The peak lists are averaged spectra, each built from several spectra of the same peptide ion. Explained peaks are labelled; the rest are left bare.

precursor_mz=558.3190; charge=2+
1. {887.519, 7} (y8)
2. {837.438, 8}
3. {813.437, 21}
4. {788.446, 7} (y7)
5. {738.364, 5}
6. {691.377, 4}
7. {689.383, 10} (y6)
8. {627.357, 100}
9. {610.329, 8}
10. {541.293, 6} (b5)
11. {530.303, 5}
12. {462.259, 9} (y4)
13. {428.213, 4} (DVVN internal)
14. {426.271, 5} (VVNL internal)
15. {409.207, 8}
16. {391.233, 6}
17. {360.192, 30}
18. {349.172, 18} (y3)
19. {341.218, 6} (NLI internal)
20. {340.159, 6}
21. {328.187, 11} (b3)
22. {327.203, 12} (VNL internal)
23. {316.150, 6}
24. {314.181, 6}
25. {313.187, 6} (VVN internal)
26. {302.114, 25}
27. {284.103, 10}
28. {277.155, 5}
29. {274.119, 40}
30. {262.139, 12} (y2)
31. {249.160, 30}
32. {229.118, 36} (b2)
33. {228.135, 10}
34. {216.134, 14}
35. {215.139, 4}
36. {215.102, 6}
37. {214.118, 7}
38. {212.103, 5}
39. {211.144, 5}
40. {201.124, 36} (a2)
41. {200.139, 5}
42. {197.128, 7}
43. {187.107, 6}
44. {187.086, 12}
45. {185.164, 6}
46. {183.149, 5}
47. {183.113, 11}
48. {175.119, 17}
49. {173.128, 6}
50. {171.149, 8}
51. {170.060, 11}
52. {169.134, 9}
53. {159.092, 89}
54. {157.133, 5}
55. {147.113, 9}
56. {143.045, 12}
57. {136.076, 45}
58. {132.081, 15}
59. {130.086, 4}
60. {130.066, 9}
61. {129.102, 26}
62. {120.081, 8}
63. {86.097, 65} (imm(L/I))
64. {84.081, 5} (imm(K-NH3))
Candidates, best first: {"LDVVNLISKD": 0.99}
PTMs: none | Explained intensity: 27% | Backbone bonds with an ion: 7 of 9 | Protein match: Trehalose-6-phosphate hydrolase (treC, P28904) | Taxon: Escherichia coli | Order taken from the database: L1-D2, K9-D10

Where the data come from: This one is from Escherichia coli. The method of fragmentation was HCD.